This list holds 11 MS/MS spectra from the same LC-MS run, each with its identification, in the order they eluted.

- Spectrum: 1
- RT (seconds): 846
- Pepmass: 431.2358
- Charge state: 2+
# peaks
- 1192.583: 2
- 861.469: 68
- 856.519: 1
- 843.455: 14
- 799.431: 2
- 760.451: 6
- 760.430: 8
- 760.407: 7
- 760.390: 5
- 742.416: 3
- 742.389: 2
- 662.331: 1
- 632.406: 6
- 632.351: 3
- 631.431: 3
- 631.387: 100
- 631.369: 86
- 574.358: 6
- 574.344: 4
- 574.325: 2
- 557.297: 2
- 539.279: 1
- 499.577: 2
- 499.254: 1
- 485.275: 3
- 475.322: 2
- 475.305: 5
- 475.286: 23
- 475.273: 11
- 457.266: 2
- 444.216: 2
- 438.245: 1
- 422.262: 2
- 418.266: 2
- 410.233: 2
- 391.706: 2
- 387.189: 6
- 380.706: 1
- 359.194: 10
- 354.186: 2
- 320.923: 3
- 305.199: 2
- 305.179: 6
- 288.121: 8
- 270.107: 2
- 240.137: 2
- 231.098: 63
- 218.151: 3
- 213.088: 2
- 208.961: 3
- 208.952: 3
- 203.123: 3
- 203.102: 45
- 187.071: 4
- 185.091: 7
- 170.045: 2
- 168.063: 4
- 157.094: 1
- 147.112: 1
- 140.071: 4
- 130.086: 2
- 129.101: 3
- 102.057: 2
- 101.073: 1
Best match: TEGVGLSAK, high, 99%
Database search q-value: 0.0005
Annotated peaks: imm. E (102.06), y1-H2O (129.10), y1-NH3 (130.09), y1 (147.11), internal-GV (157.09), internal-EG (187.07), a2 (203.10), b2-H2O (213.09), y2 (218.15), b2 (231.10), b3-H2O (270.11), b3 (288.12), y3 (305.18), a4 (359.19), y8++ (380.71), b4 (387.19), y4 (418.27), b5 (444.22), y5-H2O (457.27), y5 (475.29), b6-H2O (539.28), b6 (557.30), y6 (574.36), y7 (631.37), y8-H2O (742.42), y8 (760.43), p (861.47)

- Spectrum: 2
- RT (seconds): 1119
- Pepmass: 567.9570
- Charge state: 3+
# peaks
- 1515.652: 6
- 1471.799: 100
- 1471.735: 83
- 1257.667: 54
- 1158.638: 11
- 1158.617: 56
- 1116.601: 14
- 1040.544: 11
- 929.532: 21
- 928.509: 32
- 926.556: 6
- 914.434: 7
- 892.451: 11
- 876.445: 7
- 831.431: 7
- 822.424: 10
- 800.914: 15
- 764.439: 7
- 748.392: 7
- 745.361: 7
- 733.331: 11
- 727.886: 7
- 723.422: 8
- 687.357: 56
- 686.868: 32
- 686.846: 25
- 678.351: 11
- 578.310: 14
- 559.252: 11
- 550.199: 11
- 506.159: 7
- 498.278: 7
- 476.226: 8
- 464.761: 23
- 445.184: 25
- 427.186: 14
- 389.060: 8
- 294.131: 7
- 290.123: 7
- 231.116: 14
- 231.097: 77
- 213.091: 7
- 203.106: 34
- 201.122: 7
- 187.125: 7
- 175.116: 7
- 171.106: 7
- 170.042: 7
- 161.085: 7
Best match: TEVDVTEPTNEALKR, high, 99%
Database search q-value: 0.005
Annotated peaks: y1 (175.12), internal-VT (201.12), a2 (203.11), b2-H2O (213.09), b2 (231.10), b4-H2O (427.19), b4 (445.18), y8++ (464.76), y12-NH3++ (678.35), y12++ (686.87), y13-NH3++ (727.89), y14++ (800.91), y8 (928.51), y9-NH3 (1040.54), y10 (1158.62), y11 (1257.67), y13 (1471.80)

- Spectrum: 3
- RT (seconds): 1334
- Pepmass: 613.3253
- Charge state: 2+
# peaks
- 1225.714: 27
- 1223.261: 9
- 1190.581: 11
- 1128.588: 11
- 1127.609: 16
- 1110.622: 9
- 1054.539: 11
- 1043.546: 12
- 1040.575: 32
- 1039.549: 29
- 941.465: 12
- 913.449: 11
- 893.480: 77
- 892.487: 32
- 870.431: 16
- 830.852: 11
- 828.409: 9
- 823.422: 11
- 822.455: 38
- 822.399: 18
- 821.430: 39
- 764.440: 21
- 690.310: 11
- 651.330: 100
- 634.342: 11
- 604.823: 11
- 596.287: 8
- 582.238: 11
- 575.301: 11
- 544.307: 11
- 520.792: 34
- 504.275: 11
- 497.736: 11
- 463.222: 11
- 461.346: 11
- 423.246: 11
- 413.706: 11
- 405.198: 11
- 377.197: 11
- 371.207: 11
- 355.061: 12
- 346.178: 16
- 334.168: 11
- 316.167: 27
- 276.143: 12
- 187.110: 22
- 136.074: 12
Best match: VSFAGITQSTSK, fairly high, 90%
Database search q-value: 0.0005
Annotated peaks: b2 (187.11), b3-H2O (316.17), b3 (334.17), b4 (405.20), b6 (575.30), p-NH3++ (604.82), y6 (651.33), y7 (764.44), y8 (821.43), y9 (892.49), y10 (1039.55)

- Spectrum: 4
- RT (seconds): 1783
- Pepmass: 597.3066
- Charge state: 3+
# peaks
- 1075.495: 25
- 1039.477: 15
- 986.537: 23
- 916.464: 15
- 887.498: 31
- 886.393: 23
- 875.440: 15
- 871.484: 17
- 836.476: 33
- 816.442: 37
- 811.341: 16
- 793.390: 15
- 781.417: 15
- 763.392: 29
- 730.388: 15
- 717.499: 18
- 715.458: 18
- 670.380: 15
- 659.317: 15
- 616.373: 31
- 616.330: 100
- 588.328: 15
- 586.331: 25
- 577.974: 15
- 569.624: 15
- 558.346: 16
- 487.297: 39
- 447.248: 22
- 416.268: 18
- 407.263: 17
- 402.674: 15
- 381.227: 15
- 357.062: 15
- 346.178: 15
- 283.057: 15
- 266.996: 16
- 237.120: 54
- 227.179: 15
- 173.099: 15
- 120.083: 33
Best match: YTPEQNAVATVEALQR, high, 99%
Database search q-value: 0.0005
Annotated peaks: a2 (237.12), y3 (416.27), y4 (487.30), y11++ (586.33), y5 (616.33), y14++ (763.39), y7 (816.44), b8-NH3 (886.39), y8 (887.50), y9 (986.54), b10 (1075.50)

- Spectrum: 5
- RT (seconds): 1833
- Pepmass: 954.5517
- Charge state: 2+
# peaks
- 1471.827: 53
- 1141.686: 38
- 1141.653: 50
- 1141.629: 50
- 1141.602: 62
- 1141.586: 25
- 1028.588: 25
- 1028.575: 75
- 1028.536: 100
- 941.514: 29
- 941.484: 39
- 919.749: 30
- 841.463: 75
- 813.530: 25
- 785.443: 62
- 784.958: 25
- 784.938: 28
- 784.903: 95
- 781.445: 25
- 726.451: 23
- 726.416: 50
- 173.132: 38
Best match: ILLPTTQLSGASPVQGLGR, fairly high, 90%
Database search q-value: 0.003
Annotated peaks: y7 (726.42), y16++ (784.94), y17++ (841.46), y10 (941.51), y11 (1028.54), y12 (1141.63), y15 (1471.83)

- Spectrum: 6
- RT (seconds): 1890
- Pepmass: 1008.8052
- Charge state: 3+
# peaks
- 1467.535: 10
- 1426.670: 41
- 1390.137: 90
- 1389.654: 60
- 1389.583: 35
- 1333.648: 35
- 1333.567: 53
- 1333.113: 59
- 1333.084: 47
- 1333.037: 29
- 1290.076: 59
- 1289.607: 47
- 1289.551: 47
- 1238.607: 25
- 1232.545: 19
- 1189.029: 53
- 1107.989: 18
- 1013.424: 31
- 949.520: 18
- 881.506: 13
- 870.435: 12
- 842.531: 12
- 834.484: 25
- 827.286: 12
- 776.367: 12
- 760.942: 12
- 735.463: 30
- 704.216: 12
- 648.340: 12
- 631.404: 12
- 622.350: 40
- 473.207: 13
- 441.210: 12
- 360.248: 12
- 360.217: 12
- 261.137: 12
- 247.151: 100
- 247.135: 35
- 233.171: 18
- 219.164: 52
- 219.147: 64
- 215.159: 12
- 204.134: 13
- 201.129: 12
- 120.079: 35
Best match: VFISNSYDASTHFESTC(cam)EDVLALYQK, fairly high, 90%
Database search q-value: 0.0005
Annotated peaks: imm. F (120.08), a2 (219.15), b2 (247.15), b3 (360.22), internal-STHF (473.21), y5 (622.35), b6 (648.34), y6 (735.46), y7 (834.48), y8 (949.52), y20++ (1189.03), y21++ (1232.55), y10 (1238.61), y22++ (1289.55), y23++ (1333.08), y23++ isotope (1333.57), y24++ (1389.65), y24++ isotope (1390.14), y12 (1426.67)

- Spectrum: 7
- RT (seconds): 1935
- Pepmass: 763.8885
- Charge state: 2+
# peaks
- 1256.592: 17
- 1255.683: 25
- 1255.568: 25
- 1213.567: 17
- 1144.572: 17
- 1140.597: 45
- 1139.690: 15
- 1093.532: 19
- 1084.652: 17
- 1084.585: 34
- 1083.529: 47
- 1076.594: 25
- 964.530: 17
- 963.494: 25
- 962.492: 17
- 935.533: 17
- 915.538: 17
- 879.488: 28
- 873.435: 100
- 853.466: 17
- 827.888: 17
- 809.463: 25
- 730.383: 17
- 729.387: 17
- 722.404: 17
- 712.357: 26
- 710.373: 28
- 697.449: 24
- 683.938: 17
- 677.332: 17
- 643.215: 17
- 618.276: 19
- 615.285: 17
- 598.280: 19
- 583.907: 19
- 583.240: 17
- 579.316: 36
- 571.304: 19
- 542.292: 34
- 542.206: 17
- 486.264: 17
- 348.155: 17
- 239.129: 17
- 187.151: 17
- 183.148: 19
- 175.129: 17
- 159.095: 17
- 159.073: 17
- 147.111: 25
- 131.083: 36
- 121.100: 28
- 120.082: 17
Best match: ASLDGPIYMYLQR, high, 99%
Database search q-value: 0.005
Annotated peaks: a2 (131.08), b2 (159.07), y8++ (542.29), y4 (579.32), y5 (710.37), y6 (873.44), y8 (1083.53), b10-H2O (1093.53), y9 (1140.60), y10 (1255.57)

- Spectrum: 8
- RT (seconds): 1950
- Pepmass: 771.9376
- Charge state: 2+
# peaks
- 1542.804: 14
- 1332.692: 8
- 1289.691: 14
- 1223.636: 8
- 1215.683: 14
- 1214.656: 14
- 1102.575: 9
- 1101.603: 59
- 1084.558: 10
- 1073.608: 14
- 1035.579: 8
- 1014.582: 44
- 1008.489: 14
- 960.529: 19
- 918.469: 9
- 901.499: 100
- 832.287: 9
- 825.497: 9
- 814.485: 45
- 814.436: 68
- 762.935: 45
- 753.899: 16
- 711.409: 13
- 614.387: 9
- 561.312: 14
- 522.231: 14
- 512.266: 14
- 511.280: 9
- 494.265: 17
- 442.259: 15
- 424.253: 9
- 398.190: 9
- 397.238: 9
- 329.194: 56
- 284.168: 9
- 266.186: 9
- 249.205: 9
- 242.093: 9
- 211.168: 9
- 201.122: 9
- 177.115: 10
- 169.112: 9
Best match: QSLLSLSPGVAFAPR, fairly high, 90%
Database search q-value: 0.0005
Annotated peaks: internal-SL (201.12), b3 (329.19), b4-H2O (424.25), b4 (442.26), b5-H2O (511.28), b5-NH3 (512.27), y5 (561.31), b7-H2O (711.41), p-H2O++ (762.94), y8 (814.44), y9 (901.50), y10 (1014.58), b11-H2O (1035.58), y11-NH3 (1084.56), y11 (1101.60), y12 (1214.66)

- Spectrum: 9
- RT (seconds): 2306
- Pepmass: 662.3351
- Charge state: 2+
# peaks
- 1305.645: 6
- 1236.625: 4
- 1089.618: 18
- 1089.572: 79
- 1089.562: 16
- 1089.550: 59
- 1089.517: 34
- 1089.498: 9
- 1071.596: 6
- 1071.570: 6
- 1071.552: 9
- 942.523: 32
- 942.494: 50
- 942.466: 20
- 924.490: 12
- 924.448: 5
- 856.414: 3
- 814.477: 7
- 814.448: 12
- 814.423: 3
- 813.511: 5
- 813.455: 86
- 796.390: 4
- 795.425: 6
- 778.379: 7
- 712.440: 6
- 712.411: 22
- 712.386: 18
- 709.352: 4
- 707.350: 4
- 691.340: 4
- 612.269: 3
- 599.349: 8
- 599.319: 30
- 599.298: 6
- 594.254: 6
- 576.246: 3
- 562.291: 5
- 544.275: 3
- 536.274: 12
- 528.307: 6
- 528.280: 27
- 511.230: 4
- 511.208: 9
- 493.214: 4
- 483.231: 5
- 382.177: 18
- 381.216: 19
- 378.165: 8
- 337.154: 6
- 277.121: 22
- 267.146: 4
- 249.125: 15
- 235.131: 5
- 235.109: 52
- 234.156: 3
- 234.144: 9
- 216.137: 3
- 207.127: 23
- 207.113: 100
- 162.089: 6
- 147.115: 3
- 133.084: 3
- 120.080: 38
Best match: SFFETLAFFSK, high, 99%
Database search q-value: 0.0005
Annotated peaks: imm. F (120.08), y1 (147.12), a2 (207.11), y2-H2O (216.14), y2 (234.14), b2 (235.11), internal-FE-CO (249.13), internal-FE (277.12), internal-FET (378.17), y3 (381.22), b3 (382.18), b4-H2O (493.21), y4 (528.28), y9-H2O++ (536.27), b5-H2O (594.25), y5 (599.32), b5 (612.27), b6-H2O (707.35), y6 (712.41), b7-H2O (778.38), y7-H2O (795.43), b7 (796.39), y7 (813.46), y7 isotope (814.45), y8-H2O (924.49), y8 (942.49), y9-H2O (1071.55), y9 (1089.56), y10 (1236.63)

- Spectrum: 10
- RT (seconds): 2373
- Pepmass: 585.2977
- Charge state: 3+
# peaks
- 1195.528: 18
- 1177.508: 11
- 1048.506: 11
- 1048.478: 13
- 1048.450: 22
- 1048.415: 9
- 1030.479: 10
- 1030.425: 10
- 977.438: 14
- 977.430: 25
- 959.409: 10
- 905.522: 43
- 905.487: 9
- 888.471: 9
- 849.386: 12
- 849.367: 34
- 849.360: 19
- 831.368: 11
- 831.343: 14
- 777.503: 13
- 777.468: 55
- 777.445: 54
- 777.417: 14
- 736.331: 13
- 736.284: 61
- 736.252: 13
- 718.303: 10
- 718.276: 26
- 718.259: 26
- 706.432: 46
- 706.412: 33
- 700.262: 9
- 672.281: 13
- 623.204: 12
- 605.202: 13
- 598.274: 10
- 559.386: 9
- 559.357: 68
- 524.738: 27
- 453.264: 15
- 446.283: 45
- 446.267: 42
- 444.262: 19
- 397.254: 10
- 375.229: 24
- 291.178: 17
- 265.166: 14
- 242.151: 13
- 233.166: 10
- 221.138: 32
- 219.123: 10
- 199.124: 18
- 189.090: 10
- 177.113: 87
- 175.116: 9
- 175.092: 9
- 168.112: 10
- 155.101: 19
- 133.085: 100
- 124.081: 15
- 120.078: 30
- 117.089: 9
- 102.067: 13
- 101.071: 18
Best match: SEM(ox)SGDLLQAFLAVTR, high, 99%
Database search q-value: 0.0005
Annotated peaks: imm. Q (101.07), imm. F (120.08), y1 (175.12), a2 (189.09), internal-LQ (242.15), y3 (375.23), y8-H2O++ (444.26), y4 (446.27), y8++ (453.26), y5 (559.36), b6-H2O (605.20), b6 (623.20), b7-CH4SO (672.28), y6 (706.43), b7-H2O (718.28), b7 (736.28), y7 (777.47), b8-H2O (831.34), b8 (849.37), y8-NH3 (888.47), y8 (905.52), b9-H2O (959.41), b9 (977.43), b10-H2O (1030.43), b10 (1048.45), b11-H2O (1177.51), b11 (1195.53)

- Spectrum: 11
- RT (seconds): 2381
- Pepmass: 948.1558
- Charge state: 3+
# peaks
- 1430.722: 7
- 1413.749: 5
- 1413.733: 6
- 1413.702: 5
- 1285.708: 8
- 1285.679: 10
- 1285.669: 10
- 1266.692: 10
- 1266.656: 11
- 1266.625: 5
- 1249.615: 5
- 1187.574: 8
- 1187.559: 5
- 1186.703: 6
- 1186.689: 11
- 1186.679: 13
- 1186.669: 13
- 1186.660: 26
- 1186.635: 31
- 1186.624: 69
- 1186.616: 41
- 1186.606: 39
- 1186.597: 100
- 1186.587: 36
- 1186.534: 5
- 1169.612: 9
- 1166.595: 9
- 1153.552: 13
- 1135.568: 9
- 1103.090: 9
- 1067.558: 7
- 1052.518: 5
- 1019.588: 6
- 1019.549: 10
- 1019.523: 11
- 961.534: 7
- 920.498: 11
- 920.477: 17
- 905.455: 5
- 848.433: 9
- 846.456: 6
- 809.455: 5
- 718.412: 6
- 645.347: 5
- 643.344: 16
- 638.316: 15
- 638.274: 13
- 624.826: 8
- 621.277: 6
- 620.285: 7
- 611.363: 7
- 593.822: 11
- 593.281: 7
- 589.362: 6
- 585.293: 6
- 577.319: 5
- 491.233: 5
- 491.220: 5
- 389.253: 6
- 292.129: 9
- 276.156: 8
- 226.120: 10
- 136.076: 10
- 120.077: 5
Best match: SGAQFFPIGFTLYQVPQDQESLLTR, high, 99%
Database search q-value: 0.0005
Annotated peaks: imm. Y (136.08), y3 (389.25), b5 (491.22), y10-NH3++ (585.29), y5 (589.36), y10++ (593.82), b6-H2O (620.29), b6-NH3 (621.28), y11++ (643.34), y6 (718.41), y7 (846.46), b8 (848.43), b9 (905.46), b10 (1052.52), y19++ (1103.09), b11-H2O (1135.57), b11 (1153.55), y10 (1186.61), b12-NH3 (1249.62), b12 (1266.66), y11 (1285.68), y12 (1413.73)

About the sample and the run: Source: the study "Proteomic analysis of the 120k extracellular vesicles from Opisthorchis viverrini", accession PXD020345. Organism(s): Opisthorchis viverrini. Sample conditions: material: 120k extracellular vesicles from adult worm excretory/secretory products; medium: RPMI 1640 with 1% glucose; extract: intravesicular cargo proteins (sonication release); fraction: gel slice 3. Proteolysis: trypsin. Analysis was carried out on TripleTOF 6600.